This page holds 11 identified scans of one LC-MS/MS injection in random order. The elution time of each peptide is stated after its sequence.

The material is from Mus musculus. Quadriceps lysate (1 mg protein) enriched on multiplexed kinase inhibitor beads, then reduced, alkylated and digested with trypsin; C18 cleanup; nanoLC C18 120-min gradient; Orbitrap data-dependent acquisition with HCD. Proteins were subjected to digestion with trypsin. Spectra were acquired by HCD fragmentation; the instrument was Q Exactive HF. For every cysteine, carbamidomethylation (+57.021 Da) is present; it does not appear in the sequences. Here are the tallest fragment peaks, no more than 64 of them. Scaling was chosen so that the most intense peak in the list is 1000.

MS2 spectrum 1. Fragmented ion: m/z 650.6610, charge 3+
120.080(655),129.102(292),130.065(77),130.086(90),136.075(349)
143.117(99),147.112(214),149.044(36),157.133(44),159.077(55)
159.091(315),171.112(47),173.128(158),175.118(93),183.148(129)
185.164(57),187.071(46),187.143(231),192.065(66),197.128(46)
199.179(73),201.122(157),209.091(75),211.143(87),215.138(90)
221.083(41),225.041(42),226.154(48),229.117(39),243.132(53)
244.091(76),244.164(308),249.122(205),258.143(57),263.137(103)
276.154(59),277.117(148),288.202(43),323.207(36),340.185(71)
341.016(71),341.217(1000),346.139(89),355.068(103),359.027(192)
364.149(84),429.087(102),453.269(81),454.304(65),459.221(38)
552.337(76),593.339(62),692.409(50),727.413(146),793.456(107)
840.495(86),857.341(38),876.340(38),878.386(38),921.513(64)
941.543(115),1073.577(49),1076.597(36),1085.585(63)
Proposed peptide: FESISADQMTLSWLPPK [secure, 99%]
Peak labels:
| m/z | ion |
|---|---|
| 120.08 | imm(F) |
| 129.10 | y(1)-H2O |
| 130.09 | y(1)-NH3 |
| 147.11 | y(1) |
| 159.08 | internal SA |
| 159.09 | imm(W) |
| 171.11 | y(3)^2 |
| 173.13 | internal SI-CO |
| 183.15 | internal LP-CO |
| 187.07 | internal AD |
| 187.14 | internal TL-CO |
| 197.13 | internal TL-H2O |
| 201.12 | internal SI |
| 211.14 | internal LP |
| 215.14 | internal TL |
| 226.15 | y(2)-H2O |
| 244.09 | internal DQ |
| 244.16 | y(2) |
| 249.12 | a(2) |
| 277.12 | b(2) |
| 323.21 | y(3)-H2O |
| 341.22 | y(3) |
| 346.14 | b(3)-H2O |
| 364.15 | b(3) |
| 454.30 | y(4) |
| 459.22 | b(4)-H2O |
| 727.41 | y(6) |
| 840.50 | y(7) |
| 878.39 | b(8) |
| 941.54 | y(8) |
tR = 109.5 min

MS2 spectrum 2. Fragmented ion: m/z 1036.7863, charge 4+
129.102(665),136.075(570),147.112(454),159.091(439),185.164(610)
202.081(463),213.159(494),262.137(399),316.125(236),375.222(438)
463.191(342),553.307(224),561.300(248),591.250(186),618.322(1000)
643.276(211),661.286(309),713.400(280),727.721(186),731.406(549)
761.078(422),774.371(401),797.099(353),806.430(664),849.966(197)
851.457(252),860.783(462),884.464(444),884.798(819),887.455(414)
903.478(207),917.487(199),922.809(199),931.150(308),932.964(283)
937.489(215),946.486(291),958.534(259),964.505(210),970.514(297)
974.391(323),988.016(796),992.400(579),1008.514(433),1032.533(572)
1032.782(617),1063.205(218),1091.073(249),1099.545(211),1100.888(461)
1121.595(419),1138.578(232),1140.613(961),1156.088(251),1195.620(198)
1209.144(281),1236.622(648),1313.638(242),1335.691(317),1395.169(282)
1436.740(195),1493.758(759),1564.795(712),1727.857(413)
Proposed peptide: SNNFQKPKPAKGKAEAHFSLVHYAGTVDYNIIGWLDK [secure, 99%]
Peak labels:
| m/z | ion |
|---|---|
| 129.10 | y(1)-H2O |
| 136.08 | imm(Y) |
| 147.11 | y(1) |
| 159.09 | imm(W) |
| 185.16 | internal LV-CO |
| 202.08 | b(2) |
| 213.16 | internal LV |
| 262.14 | y(2) |
| 316.13 | b(3) |
| 375.22 | y(3) |
| 463.19 | b(4) |
| 561.30 | y(4) |
| 591.25 | b(5) |
| 618.32 | y(5) |
| 713.40 | b(13)^2 |
| 727.72 | b(20)^3 |
| 731.41 | y(6) |
| 806.43 | b(22)^3 |
| 860.78 | b(23)^3 |
| 884.46 | b(24)^3 |
| 884.80 | b(24)^3 M+1 |
| 903.48 | b(25)^3 |
| 917.49 | b(17)^2 |
| 932.96 | y(16)^2 |
| 958.53 | y(8) |
| 1008.51 | b(28)^3 |
| 1032.53 | prec-NH3^4 |
| 1032.78 | prec-NH3^4 M+1 |
| 1091.07 | b(20)^2 |
| 1100.89 | b(30)^3 |
| 1121.60 | y(9) |
| 1138.58 | b(31)^3 |
| 1140.61 | b(21)^2 |
| 1156.09 | y(20)^2 |
| 1209.14 | b(22)^2 |
| 1236.62 | y(10) |
| 1335.69 | y(11) |
| 1436.74 | y(12) |
| 1493.76 | y(13) |
| 1564.80 | y(14) |
| 1727.86 | y(15) |
tR = 87.8 min

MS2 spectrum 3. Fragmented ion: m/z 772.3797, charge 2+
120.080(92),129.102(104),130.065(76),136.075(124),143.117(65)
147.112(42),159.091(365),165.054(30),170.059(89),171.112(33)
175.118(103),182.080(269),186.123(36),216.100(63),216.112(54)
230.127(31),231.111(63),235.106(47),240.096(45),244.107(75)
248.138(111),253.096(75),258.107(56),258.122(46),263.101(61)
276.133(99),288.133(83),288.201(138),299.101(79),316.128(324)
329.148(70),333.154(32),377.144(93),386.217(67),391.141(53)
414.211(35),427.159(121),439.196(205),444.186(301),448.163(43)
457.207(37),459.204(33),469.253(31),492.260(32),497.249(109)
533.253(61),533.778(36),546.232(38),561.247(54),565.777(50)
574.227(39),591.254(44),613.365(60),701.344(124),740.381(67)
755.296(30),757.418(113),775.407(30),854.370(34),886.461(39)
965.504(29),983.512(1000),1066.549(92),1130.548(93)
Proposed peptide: GIGWM(ox)PEGSPEVLR [secure, 99%]
Peak labels:
| m/z | ion |
|---|---|
| 143.12 | a(2) |
| 159.09 | imm(W) |
| 171.11 | b(2) |
| 175.12 | y(1) |
| 288.20 | y(2) |
| 386.22 | a(4) |
| 391.14 | internal GWM(ox) |
| 414.21 | b(4) |
| 492.26 | y(9)^2 |
| 497.25 | b(5)-CH4SO |
| 533.25 | a(5) |
| 533.78 | y(10)-CH4SO^2 |
| 561.25 | b(5) |
| 565.78 | y(10)^2 |
| 613.37 | y(5) |
| 740.38 | prec-CH4SO^2 |
| 757.42 | y(7) |
| 886.46 | y(8) |
| 965.50 | y(9)-H2O |
| 983.51 | y(9) |
| 1066.55 | y(10)-CH4SO |
| 1130.55 | y(10) |
tR = 76.9 min

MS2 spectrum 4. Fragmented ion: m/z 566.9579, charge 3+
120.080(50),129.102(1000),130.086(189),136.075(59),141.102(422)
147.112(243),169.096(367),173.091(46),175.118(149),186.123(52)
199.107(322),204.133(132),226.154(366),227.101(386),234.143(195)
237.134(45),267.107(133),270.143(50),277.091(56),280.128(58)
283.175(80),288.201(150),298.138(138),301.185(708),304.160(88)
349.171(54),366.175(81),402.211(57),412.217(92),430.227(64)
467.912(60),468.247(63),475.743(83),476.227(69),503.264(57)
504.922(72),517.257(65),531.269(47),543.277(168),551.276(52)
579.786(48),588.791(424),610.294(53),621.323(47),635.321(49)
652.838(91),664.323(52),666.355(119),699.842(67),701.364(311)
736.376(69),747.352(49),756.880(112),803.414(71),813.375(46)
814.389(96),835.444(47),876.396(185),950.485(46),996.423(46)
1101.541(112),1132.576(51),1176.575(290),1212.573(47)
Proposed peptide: APEPKPEFHVHEPGK [secure, 99%]
Peak labels:
| m/z | ion |
|---|---|
| 120.08 | imm(F) |
| 129.10 | y(1)-H2O |
| 130.09 | y(1)-NH3 |
| 141.10 | a(2) |
| 147.11 | y(1) |
| 169.10 | b(2) |
| 186.12 | y(2)-H2O |
| 199.11 | internal PE-CO |
| 204.13 | y(2) |
| 226.15 | internal PK |
| 227.10 | internal PE |
| 237.13 | internal HV |
| 267.11 | internal HE |
| 270.14 | a(3) |
| 280.13 | b(3)-H2O |
| 283.18 | y(3)-H2O |
| 298.14 | b(3) |
| 301.19 | y(3) |
| 366.18 | internal VHE |
| 402.21 | y(7)^2 |
| 412.22 | y(4)-H2O |
| 430.23 | y(4) |
| 467.91 | y(12)^3 |
| 468.25 | y(12)^3 M+1 |
| 475.74 | y(8)^2 |
| 517.26 | b(9)^2 |
| 543.28 | y(14)^3 |
| 579.79 | y(10)-H2O^2 |
| 588.79 | y(10)^2 |
| 610.29 | internal PEFHV |
| 635.32 | b(11)^2 |
| 652.84 | y(11)^2 |
| 666.36 | y(6) |
| 699.84 | b(12)^2 |
| 701.36 | y(12)^2 |
| 736.38 | internal PKPEFH |
| 747.35 | internal PEFHVH |
| 756.88 | y(13)-H2O^2 |
| 803.41 | y(7) |
| 950.49 | y(8) |
| 1132.58 | b(10) |
| 1176.58 | y(10) |
tR = 26.0 min

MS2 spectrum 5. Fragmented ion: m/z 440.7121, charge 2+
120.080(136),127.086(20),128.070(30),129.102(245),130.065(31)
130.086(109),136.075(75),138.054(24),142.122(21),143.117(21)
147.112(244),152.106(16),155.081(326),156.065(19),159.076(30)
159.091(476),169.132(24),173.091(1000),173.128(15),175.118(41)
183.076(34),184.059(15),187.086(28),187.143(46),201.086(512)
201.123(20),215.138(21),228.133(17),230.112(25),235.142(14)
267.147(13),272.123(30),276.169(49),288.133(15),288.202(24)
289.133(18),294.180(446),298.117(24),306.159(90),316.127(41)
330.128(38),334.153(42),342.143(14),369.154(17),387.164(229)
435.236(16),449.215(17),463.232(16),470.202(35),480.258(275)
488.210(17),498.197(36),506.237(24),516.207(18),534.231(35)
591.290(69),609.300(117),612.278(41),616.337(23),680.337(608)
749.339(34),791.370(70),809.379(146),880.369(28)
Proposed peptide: AEAEWFK [secure, 99%]
Peak labels:
| m/z | ion |
|---|---|
| 120.08 | imm(F) |
| 129.10 | y(1)-H2O |
| 130.09 | y(1)-NH3 |
| 147.11 | y(1) |
| 159.09 | imm(W) |
| 173.09 | a(2) |
| 183.08 | b(2)-H2O |
| 201.09 | b(2) |
| 272.12 | b(3) |
| 276.17 | y(2)-H2O |
| 288.13 | internal EW-CO |
| 294.18 | y(2) |
| 298.12 | internal EW-H2O |
| 306.16 | internal WF-CO |
| 316.13 | internal EW |
| 330.13 | internal EAE |
| 334.15 | internal WF |
| 369.15 | internal AEW-H2O |
| 387.16 | internal AEW |
| 463.23 | y(3)-NH3 |
| 480.26 | y(3) |
| 516.21 | internal EAEW |
| 534.23 | internal AEWF |
| 591.29 | y(4)-H2O |
| 609.30 | y(4) |
| 680.34 | y(5) |
| 791.37 | y(6)-H2O |
| 809.38 | y(6) |
tR = 46.3 min

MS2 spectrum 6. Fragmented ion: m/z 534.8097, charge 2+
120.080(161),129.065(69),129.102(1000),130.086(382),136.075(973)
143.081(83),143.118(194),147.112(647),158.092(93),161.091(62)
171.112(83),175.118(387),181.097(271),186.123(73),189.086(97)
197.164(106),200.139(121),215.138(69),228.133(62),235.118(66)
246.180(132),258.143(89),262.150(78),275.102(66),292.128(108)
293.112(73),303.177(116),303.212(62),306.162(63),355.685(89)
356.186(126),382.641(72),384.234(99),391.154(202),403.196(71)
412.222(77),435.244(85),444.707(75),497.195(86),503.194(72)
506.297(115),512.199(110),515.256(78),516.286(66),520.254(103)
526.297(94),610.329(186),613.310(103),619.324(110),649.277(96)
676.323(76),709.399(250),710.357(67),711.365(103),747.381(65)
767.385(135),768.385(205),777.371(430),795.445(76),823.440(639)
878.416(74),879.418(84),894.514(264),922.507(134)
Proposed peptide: NLRPEVNVK [secure, 99%]
Peak labels:
| m/z | ion |
|---|---|
| 129.10 | y(1)-H2O |
| 130.09 | y(1)-NH3 |
| 147.11 | y(1) |
| 200.14 | a(2) |
| 228.13 | b(2) |
| 246.18 | y(2) |
| 384.23 | b(3) |
| 412.22 | b(7)^2 |
| 526.30 | prec-NH3^2 |
| 610.33 | b(5) |
| 709.40 | b(6) |
| 795.45 | a(7) |
| 823.44 | b(7) |
| 894.51 | a(8) |
| 922.51 | b(8) |
tR = 22.8 min

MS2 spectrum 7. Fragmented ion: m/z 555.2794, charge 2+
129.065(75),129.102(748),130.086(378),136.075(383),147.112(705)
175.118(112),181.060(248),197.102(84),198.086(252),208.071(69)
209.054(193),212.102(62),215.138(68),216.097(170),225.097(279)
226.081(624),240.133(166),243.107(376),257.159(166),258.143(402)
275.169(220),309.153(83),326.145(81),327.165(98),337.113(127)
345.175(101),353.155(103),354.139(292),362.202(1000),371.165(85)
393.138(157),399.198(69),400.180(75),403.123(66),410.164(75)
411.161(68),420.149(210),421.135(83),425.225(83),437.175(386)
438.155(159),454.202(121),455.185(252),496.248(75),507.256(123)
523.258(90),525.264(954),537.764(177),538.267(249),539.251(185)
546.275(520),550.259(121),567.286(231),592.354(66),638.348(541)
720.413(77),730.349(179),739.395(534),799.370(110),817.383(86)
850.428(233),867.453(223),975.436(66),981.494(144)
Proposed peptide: QNQTLYSQK [secure, 99%]
Peak labels:
| m/z | ion |
|---|---|
| 129.10 | y(1)-H2O |
| 130.09 | y(1)-NH3 |
| 136.08 | imm(Y) |
| 147.11 | y(1) |
| 198.09 | internal SQ-H2O |
| 215.14 | internal TL |
| 216.10 | internal SQ |
| 225.10 | b(2)-H2O |
| 226.08 | b(2)-NH3 |
| 243.11 | b(2) |
| 257.16 | y(2)-H2O |
| 258.14 | y(2)-NH3 |
| 275.17 | y(2) |
| 345.18 | y(3)-NH3 |
| 353.16 | b(3)-H2O |
| 354.14 | b(3)-NH3 |
| 362.20 | y(3) |
| 371.17 | b(3) |
| 425.23 | y(7)-H2O^2 |
| 454.20 | b(4)-H2O |
| 455.19 | b(4)-NH3 |
| 507.26 | y(4)-H2O |
| 525.26 | y(4) |
| 546.28 | prec-H2O^2 |
| 567.29 | b(5)-H2O |
| 638.35 | y(5) |
| 730.35 | b(6)-H2O |
| 739.40 | y(6) |
| 817.38 | b(7)-H2O |
| 850.43 | y(7)-NH3 |
| 867.45 | y(7) |
| 981.49 | y(8) |
tR = 15.7 min

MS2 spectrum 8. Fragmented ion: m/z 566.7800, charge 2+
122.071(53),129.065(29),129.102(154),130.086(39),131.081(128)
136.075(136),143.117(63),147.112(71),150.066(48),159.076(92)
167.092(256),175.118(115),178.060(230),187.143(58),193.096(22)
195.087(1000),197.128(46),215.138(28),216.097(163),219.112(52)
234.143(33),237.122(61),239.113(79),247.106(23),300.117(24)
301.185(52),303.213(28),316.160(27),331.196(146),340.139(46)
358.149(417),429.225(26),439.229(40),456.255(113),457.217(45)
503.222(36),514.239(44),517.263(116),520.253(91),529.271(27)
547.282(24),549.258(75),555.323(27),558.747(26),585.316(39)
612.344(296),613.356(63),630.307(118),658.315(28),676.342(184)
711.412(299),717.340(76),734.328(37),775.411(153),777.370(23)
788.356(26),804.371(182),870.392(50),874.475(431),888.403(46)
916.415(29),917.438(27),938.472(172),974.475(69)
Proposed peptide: GHYVGVPTM(ox)R [secure, 99%]
Peak labels:
| m/z | ion |
|---|---|
| 136.08 | imm(Y) |
| 167.09 | a(2) |
| 175.12 | y(1) |
| 195.09 | b(2) |
| 197.13 | internal VP |
| 340.14 | b(3)-H2O |
| 358.15 | b(3) |
| 429.23 | a(4) |
| 456.26 | y(4)-CH4SO |
| 457.22 | b(4) |
| 503.22 | y(4)-NH3 |
| 514.24 | b(5) |
| 520.25 | y(4) |
| 555.32 | y(5)-CH4SO |
| 612.34 | y(6)-CH4SO |
| 676.34 | y(6) |
| 711.41 | y(7)-CH4SO |
| 775.41 | y(7) |
| 874.48 | y(8)-CH4SO |
| 938.47 | y(8) |
tR = 21.4 min

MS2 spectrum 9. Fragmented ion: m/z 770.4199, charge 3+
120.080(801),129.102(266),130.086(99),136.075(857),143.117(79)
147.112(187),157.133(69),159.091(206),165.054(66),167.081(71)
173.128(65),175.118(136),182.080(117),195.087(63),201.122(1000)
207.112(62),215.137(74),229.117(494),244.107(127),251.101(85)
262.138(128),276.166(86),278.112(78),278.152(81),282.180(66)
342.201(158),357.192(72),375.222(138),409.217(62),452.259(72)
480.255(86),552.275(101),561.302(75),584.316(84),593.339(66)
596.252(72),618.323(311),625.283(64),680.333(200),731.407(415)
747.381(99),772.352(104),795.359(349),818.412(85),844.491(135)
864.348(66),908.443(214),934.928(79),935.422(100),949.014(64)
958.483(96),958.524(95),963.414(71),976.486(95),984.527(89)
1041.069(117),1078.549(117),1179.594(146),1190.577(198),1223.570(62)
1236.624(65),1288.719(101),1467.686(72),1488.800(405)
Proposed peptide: DILATLGHPLVTGLLDQFETR [secure, 99%]
Peak labels:
| m/z | ion |
|---|---|
| 120.08 | imm(F) |
| 175.12 | y(1) |
| 195.09 | internal GH |
| 201.12 | a(2) |
| 215.14 | internal TL |
| 229.12 | b(2) |
| 276.17 | y(2) |
| 342.20 | b(3) |
| 409.22 | internal TLGH |
| 552.28 | y(4) |
| 680.33 | y(5) |
| 795.36 | y(6) |
| 908.44 | y(7) |
| 949.01 | y(17)^2 |
| 984.53 | y(18)^2 |
| 1041.07 | y(19)^2 |
| 1078.55 | y(9) |
| 1179.59 | y(10) |
| 1288.72 | b(13) |
| 1488.80 | y(13) |
tR = 121.0 min

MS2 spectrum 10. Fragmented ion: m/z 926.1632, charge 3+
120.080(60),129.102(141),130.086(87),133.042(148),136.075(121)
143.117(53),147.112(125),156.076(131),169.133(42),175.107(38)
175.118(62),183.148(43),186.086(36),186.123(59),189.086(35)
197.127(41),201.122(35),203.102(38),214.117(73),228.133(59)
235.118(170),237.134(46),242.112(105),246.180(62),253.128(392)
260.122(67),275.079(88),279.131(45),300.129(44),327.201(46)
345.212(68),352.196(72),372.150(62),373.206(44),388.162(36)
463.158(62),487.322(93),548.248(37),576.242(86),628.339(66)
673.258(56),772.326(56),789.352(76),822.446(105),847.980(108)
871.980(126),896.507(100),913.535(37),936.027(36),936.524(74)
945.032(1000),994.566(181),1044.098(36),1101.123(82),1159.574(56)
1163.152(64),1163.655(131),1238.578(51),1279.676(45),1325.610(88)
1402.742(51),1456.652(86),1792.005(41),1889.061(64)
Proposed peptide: TSCNLNVVPPHVEFLRPLTDLQVK [secure, 99%]
Peak labels:
| m/z | ion |
|---|---|
| 120.08 | imm(F) |
| 129.10 | y(1)-H2O |
| 130.09 | y(1)-NH3 |
| 133.04 | imm(C(cam)) |
| 147.11 | y(1) |
| 169.13 | internal VP-CO |
| 186.12 | internal NV-CO |
| 189.09 | b(2) |
| 197.13 | internal VP |
| 214.12 | internal NV |
| 228.13 | internal NL |
| 235.12 | internal PH |
| 237.13 | internal HV |
| 246.18 | y(2) |
| 275.08 | internal CN |
| 327.20 | internal LNV |
| 388.16 | internal CNL |
| 463.16 | b(4) |
| 487.32 | y(4) |
| 548.25 | a(5) |
| 576.24 | b(5) |
| 673.26 | b(6)-NH3 |
| 772.33 | b(7)-NH3 |
| 789.35 | b(7) |
| 847.98 | y(14)^2 |
| 896.51 | y(15)^2 |
| 913.54 | y(8) |
| 936.03 | y(16)-H2O^2 |
| 936.52 | y(16)-NH3^2 |
| 945.03 | y(16)^2 |
| 994.57 | y(17)^2 |
| 1044.10 | y(18)^2 |
| 1101.12 | y(19)^2 |
| 1792.01 | y(15) |
| 1889.06 | y(16) |
tR = 96.8 min

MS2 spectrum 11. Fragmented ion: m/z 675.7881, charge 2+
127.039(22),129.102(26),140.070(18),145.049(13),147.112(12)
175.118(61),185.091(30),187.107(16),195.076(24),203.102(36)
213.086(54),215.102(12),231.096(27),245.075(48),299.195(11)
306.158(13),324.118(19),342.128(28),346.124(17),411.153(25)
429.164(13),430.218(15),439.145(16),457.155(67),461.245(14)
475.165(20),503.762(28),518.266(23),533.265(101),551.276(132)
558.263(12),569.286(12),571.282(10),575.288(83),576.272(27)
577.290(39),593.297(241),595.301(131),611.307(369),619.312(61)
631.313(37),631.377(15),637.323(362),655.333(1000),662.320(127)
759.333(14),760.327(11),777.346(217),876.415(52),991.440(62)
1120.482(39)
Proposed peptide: ETEDVDSGGGTQR [secure, 99%]
Peak labels:
| m/z | ion |
|---|---|
| 175.12 | y(1) |
| 203.10 | a(2) |
| 213.09 | b(2)-H2O |
| 231.10 | b(2) |
| 342.13 | b(3)-H2O |
| 346.12 | internal TED |
| 457.16 | b(4)-H2O |
| 461.25 | y(4) |
| 475.17 | b(4) |
| 518.27 | y(5) |
| 558.26 | y(6)-NH3 |
| 575.29 | y(6) |
| 662.32 | y(7) |
| 759.33 | y(8)-H2O |
| 760.33 | y(8)-NH3 |
| 777.35 | y(8) |
| 876.42 | y(9) |
| 991.44 | y(10) |
| 1120.48 | y(11) |
tR = 13.6 min